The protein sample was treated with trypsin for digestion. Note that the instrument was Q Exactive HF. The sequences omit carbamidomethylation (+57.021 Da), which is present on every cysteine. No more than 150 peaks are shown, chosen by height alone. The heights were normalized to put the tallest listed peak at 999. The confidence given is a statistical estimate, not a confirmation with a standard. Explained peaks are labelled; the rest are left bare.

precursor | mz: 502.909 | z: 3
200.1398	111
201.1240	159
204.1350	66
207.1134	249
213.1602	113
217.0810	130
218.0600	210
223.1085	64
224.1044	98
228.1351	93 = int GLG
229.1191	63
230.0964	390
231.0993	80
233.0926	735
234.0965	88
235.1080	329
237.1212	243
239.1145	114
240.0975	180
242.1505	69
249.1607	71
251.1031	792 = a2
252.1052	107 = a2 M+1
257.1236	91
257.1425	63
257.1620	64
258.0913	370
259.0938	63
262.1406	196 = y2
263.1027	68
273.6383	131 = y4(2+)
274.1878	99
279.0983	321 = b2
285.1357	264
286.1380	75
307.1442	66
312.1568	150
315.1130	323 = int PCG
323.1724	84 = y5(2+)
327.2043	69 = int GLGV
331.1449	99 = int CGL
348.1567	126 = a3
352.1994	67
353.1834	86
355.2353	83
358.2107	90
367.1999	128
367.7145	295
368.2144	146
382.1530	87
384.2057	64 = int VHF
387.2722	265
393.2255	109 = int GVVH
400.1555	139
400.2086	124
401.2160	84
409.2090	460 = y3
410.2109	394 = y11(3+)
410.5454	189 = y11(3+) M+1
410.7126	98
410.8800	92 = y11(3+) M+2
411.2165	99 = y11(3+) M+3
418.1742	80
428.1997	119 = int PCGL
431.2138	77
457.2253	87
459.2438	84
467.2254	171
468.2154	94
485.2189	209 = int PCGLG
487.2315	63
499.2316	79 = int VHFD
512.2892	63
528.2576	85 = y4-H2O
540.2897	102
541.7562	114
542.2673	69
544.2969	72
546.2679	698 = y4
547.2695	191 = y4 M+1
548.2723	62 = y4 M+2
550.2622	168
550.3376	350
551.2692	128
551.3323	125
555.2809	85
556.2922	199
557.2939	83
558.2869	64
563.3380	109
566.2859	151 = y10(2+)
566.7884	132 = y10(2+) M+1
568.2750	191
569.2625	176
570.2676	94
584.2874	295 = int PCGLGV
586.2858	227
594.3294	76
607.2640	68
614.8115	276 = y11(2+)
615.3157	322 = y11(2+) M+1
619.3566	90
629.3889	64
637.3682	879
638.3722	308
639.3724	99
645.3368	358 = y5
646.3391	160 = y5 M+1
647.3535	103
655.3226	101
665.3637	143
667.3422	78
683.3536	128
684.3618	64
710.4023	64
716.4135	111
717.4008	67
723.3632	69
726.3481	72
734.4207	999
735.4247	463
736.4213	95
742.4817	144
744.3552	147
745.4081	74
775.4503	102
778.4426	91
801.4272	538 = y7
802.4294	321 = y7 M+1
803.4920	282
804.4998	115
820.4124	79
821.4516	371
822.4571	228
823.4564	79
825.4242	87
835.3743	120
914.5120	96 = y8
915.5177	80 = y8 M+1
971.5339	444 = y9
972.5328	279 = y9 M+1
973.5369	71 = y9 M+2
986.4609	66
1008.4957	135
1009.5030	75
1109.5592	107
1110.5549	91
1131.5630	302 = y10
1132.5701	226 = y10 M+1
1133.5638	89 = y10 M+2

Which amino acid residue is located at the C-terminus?
Lysine, K.

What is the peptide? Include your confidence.
YDPCGLGVVHFDK - almost certain